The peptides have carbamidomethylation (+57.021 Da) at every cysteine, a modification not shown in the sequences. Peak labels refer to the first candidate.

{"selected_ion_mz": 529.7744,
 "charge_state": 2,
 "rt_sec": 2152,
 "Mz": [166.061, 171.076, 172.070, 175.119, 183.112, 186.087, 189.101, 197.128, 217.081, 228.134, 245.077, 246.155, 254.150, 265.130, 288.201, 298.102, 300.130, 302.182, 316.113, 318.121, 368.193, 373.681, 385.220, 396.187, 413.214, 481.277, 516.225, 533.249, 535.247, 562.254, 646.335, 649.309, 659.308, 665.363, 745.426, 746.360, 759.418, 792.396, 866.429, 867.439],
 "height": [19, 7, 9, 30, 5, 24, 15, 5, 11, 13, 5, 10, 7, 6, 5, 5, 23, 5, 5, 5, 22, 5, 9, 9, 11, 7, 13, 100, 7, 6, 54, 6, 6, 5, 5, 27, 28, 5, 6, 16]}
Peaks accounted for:
533.249 → y4
646.335 → y5
175.119 → y1
759.418 → y6
186.087 → internal GQ
300.130 → b4
516.225 → y4-NH3
413.214 → b5
385.220 → a5
172.070 → b3
396.187 → b5-NH3
318.121 → y2-NH3
Call: GGGQIIPTCR (confidence 99%)
PTMs: only the fixed ones
Molecular formula: C43H75N15O14S
Precursor mass error: +0.4 ppm
Neutral mass: 1057.534 Da

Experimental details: Sample details: organism: Eulimnogammarus verrucosus; material: hemocytes. The protein sample was treated with trypsin for digestion. The instrument used was Q Exactive.